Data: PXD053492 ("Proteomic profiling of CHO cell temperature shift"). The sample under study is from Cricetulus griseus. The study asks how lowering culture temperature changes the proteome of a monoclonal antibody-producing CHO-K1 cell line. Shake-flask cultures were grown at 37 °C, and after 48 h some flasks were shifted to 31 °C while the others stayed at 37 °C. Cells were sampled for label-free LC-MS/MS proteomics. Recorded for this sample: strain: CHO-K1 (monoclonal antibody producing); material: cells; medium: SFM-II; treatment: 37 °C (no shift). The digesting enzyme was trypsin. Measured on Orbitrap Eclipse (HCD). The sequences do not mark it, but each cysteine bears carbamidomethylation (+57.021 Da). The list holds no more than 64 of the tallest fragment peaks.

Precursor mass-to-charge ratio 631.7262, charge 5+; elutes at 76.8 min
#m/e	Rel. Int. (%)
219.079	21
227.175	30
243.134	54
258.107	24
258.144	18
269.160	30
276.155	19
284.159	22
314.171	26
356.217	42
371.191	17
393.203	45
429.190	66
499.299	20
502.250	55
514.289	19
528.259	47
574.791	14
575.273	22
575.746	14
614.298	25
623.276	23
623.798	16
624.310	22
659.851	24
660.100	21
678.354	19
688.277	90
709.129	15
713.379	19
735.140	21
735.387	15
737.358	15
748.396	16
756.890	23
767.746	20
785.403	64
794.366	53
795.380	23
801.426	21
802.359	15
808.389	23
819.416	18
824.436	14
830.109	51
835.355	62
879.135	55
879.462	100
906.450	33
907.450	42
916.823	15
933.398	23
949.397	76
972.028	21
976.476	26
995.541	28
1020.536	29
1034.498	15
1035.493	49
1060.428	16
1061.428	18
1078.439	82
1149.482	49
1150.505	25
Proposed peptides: {"MSSTIFSTGGKDPLSANHSLKPLPSVPEEK": "90%"}
Mods: none
Formula: C138H224N36O46S
Calculated mass: 3153.6016 Da
Share of listed intensity explained: 22%
Order not shown by the fragments: M1-S2, S3-T4, S7-G9, G10-D12, P13-K21, P22-L23, P24-V26, P27-E28, E29-K30
Explained peaks: 276.155 (y(2)+) | 502.250 (y(4)+) | 785.403 (y(7)+) | 393.203 (y(7)++) | 995.541 (y(9)+) | 972.028 (y(18)++) | 748.396 (y(21)+++) | 830.109 (y(24)+++) | 879.135 (y(25)+++) | 916.823 (y(26)+++) | 219.079 (b(2)+) | 258.144 (y(2)-H2O+) | 1020.536 (y(19)-H2O++) | 284.159 (int(PSV))